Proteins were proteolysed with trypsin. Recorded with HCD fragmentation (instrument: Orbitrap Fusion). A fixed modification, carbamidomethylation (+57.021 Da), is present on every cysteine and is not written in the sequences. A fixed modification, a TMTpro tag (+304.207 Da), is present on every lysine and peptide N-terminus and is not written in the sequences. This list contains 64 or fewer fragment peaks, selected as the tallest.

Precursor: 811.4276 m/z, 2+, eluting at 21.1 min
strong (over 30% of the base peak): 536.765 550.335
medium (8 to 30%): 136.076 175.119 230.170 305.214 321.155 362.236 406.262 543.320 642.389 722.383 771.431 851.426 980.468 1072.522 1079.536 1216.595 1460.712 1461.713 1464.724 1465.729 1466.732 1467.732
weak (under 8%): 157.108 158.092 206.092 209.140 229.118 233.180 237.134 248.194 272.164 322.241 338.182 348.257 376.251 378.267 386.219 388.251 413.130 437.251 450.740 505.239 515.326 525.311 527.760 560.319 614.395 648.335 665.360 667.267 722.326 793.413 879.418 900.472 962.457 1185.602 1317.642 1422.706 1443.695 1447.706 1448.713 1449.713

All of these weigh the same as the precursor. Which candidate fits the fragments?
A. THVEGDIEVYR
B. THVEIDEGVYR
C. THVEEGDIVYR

Answer: C, THVEEGDIVYR.

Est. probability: 0.99
Labelled peaks: y(1) 175.119, y(2) 338.182, y(3) 437.251, y(4) 550.335, y(5) 665.360, y(6) 722.383, y(7) 851.426, y(8) 980.468, y(9) 1079.536, y(10) 1216.595, b(1) 406.262, b(2) 543.320, b(3) 642.389, b(4) 771.431, b(5) 900.472, b(5) 2+ 450.740, b(7) 1072.522, b(7) 2+ 536.765, b(8) 1185.602, y(1)-H2O 157.108, y(1)-NH3 158.092, y(2)-NH3 321.155, y(5)-NH3 648.335, y(8)-H2O 962.457, b(2)-H2O 525.311, b(7)-H2O 2+ 527.760, a(1) 378.267, a(2) 515.326, a(3) 614.395, internal HV-CO 209.140, internal VE 229.118, internal HV 237.134, immonium Y 136.076, tag ion 305.214